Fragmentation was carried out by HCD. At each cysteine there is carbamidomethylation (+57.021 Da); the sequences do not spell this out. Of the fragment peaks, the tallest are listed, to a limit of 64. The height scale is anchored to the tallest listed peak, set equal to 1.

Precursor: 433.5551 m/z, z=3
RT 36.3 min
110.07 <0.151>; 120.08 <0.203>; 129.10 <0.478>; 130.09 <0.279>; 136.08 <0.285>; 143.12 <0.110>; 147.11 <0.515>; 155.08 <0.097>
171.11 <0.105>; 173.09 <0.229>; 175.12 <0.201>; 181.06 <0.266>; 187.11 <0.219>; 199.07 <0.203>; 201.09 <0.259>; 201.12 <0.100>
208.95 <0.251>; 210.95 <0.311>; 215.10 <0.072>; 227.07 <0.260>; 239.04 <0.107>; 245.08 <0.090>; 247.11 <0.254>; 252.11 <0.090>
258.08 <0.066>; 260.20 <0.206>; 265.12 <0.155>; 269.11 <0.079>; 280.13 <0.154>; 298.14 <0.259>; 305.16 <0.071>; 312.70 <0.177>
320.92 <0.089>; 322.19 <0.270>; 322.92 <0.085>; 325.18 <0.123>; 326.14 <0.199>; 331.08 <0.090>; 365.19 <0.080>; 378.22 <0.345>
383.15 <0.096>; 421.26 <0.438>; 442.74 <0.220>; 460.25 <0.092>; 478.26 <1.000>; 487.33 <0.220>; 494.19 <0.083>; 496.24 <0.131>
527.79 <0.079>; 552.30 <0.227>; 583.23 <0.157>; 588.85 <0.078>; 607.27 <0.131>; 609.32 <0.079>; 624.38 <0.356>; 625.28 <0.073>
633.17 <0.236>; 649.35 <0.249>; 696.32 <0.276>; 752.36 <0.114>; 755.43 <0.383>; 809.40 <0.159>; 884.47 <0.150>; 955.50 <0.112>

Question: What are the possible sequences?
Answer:
#1 EDVAEMHNILK (secure, 99%)

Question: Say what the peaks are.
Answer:
imm(H) 110.07
y1-H2O 129.10
y1-NH3 130.09
y1 147.11
b2-H2O 227.07
b2 245.08
y2 260.20
y5^2 312.70
b3-H2O 326.14
internal HNI 365.19
y6^2 378.22
internal MHN 383.15
y7^2 442.74
y8^2 478.26
y4 487.33
internal MHNI 496.24
y9^2 527.79
y5 624.38
y6 755.43
y7 884.47
y8 955.50